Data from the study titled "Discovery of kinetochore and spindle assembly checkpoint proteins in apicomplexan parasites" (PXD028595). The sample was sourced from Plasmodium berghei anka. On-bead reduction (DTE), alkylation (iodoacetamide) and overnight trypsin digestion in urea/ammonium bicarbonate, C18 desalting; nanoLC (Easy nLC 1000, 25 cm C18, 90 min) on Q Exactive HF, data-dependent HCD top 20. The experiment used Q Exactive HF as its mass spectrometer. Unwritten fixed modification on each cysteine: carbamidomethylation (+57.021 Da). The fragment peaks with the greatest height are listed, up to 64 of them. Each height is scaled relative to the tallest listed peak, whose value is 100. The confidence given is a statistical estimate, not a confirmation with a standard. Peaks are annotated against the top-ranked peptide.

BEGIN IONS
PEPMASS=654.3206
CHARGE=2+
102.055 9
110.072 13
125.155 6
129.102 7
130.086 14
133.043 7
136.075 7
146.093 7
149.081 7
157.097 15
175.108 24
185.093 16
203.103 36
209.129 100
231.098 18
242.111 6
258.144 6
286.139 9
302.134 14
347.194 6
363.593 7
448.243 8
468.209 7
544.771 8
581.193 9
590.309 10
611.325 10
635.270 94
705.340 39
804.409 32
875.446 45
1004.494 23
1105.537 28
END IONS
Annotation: -
ID: unknown
Observed mass: 1306.627 Da